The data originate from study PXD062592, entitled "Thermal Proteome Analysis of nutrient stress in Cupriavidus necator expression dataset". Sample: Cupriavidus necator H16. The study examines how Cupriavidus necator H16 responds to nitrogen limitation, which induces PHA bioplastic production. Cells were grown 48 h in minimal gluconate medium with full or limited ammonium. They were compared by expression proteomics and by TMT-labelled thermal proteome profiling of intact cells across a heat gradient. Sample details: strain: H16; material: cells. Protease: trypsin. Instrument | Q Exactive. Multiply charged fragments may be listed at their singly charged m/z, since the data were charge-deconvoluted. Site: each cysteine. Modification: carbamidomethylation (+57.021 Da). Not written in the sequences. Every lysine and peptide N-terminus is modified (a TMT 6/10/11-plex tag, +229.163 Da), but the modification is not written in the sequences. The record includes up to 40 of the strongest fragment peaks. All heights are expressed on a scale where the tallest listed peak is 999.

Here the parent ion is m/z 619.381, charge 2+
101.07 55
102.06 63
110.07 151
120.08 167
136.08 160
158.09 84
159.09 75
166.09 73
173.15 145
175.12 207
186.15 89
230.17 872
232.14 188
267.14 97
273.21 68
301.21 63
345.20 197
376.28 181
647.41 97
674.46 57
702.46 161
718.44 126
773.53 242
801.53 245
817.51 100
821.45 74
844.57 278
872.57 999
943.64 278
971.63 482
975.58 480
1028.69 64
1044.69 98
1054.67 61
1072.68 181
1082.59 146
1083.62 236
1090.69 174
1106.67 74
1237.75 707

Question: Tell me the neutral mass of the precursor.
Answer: The value is 1236.747 Da, the product of (m/z − 1.00728) and 2.

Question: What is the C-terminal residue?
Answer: F (phenylalanine).

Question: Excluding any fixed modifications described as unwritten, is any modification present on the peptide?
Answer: No modification to report.

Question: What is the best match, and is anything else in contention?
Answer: DKVAVTF (confidence 99%)

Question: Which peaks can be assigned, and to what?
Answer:
120.08 immonium F
166.09 y1
230.17 intact tag
267.14 y2
345.20 b1
674.46 a2
702.46 b2
773.53 a3
801.53 b3
844.57 a4
872.57 b4
943.64 a5
971.63 b5
1044.69 a6
1054.67 b6-H2O
1072.68 b6

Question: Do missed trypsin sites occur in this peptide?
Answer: No cut occurred after K2, so the count is 1.

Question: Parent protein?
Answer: Putative branched-chain amino acid transport protein (ABC superfamily, peri_bind) (CNECB9_4980021, A0A1K0IN95), residues 98 to 104; it is shared, with other genes numbering 2.